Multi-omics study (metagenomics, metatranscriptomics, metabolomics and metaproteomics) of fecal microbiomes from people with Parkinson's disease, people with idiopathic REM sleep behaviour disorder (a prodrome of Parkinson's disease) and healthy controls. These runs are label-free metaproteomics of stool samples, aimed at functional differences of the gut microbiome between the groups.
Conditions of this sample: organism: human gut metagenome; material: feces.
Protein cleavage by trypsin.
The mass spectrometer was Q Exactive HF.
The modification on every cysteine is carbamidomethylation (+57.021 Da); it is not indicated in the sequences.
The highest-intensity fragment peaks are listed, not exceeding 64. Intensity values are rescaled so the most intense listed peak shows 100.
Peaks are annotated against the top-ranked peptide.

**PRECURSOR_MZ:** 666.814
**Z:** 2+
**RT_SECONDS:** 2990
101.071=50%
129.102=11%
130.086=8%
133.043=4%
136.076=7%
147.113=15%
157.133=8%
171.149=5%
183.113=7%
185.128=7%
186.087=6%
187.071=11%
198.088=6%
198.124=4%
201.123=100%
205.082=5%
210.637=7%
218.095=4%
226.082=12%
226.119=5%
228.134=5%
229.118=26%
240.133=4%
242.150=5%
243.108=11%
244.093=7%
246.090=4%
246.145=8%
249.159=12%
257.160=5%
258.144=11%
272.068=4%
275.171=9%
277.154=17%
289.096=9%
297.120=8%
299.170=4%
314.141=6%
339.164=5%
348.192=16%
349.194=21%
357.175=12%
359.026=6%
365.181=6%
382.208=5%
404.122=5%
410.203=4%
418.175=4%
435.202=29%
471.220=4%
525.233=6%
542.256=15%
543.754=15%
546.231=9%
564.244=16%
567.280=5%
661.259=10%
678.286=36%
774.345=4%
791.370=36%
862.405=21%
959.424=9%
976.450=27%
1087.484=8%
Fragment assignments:
- a2, 201.123
- immonium Q, 101.071
- y6, 791.370
- y5, 678.286
- y3, 435.202
- y8, 976.450
- b2, 229.118
- y7, 862.405
- y4, 564.244
- b5, 542.256
- y1, 147.113
- y9-H2O 2+, 543.754
- b3, 357.175
- NE-H2O internal, 226.082
- QN internal, 243.108
- y1-H2O, 129.102
- y2-NH3, 258.144
- y5-NH3, 661.259
- y8-NH3, 959.424
- CQ internal, 289.096
- y4-H2O, 546.231
- y2, 275.171
- AL-CO internal, 157.133
- y9-NH3, 1087.484
- y1-NH3, 130.086
- AL internal, 185.128
- NE internal, 244.093
- b5-NH3, 525.233
- QNA internal, 314.141
- NA internal, 186.087
- LQ internal, 242.150
- y2-H2O, 257.160
- NEC internal, 404.122
- LN internal, 228.134
- b3-H2O, 339.164
- NAL internal, 299.170
- b4, 471.220
- y3-NH3, 418.175
- y6-NH3, 774.345
- immonium C(cam), 133.043
First choice: DLQNALNECQK
Confidence: 0.99
Other contenders: nothing close
Modified residues: only the fixed ones | Molecular formula: C53H89N17O21S | Calculated monoisotopic mass: 1331.6140 Da | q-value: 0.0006 | Neutral mass: 1331.613 Da | Residues whose order the peaks leave open: D1-L2